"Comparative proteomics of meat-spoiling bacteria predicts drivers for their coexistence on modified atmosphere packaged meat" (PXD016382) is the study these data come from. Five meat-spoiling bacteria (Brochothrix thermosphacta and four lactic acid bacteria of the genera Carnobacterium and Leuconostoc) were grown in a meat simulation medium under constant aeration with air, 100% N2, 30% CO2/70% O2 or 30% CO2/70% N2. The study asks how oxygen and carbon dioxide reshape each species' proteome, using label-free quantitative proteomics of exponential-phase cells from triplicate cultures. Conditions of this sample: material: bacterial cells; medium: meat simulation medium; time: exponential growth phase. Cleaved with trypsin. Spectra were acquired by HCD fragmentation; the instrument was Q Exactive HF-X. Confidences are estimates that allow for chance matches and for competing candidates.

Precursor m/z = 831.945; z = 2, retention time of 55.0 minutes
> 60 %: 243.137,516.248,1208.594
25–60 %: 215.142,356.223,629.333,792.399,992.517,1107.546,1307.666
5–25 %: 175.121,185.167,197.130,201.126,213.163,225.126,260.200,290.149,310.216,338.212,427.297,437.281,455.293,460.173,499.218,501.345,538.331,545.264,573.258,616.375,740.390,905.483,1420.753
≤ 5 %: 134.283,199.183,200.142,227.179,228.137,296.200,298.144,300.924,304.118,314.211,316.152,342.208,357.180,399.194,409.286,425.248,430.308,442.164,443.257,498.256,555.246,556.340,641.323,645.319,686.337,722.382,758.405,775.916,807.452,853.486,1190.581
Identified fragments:
  175.121 y1 +R
  290.149 y2 +D
  516.248 y4 +PE
  629.333 y5 +L
  792.399 y6 +Y
  905.483 y7 +I
  992.517 y8 +S
  1107.546 y9 +D
  1208.594 y10 +T
  1307.666 y11 +V
  1420.753 y12 +I
  243.137 b2 +EL
  356.223 b3 +I
  455.293 b4 +V
  556.340 b5 +T
  758.405 b7 +DS
  499.218 y4-NH3
  1190.581 y10-H2O
  225.126 b2-H2O
  338.212 b3-H2O
  437.281 b4-H2O
  538.331 b5-H2O
  740.390 b7-H2O
  215.142 a2
  427.297 a4
  185.167 internal IV-CO
  199.183 internal LI-CO
  201.126 internal VT
  213.163 internal IV
  227.179 internal LI
  296.200 internal IVT-H2O
  298.144 internal VTD-H2O
  304.118 internal TDS
  314.211 internal IVT
  316.152 internal VTD
Candidate: ELIVTDSIYLPEDR
Confidence: 99%
Could also be: none in contention
Molecular formula: C74H119N17O26
Monoisotopic mass: 1661.8512 Da
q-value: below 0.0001
Protein match: Ribose-phosphate pyrophosphokinase (prs, A0A2R8A412)
Protein positions: 274-287
Protein's organism: Carnobacterium divergens
Observed mass: 1661.875 Da